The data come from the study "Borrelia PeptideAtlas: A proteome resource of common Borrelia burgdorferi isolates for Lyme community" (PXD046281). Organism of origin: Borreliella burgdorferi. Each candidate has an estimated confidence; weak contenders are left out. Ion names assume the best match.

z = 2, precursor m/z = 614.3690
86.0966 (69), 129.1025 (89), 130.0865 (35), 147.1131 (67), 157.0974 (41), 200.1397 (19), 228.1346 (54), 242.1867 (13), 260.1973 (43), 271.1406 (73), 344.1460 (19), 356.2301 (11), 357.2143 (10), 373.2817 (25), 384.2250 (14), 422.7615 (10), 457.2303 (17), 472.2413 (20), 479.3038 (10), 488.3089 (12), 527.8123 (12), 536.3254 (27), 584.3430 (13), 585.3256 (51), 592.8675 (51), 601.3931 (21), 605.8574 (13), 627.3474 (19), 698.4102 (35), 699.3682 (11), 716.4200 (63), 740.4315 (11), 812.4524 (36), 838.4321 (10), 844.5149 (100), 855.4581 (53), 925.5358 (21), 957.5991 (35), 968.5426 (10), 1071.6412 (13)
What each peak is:
844.5149 y7
129.1025 y1-18
86.0966 imm. L/I
147.1131 y1
716.4200 y6
260.1973 y2
130.0865 y1-17
698.4102 y6-18
957.5991 y8
373.2817 y3
601.3931 y5
472.2413 internal-N(+0.98)IKD
344.1460 internal-DID
457.2303 internal-DIDI
242.1867 y2-18
605.8574 p-17(2+)
488.3089 y4
527.8123 y9-18(2+)
422.7615 y7(2+)
479.3038 y8(2+)
357.2143 internal-N(+0.98)IK
Best match: (+42.01)-LN(+0.98)IKDIDILK
Estimated confidence: 0.85
Alternative assignments: anything else - 0.15
Modified residues: acetylation on the N-terminus and deamidation on N2; Formula: C56H98N12O18; Error: +9.1 ppm; Share of listed intensity explained: 57%; Neutral mass: 1226.723 Da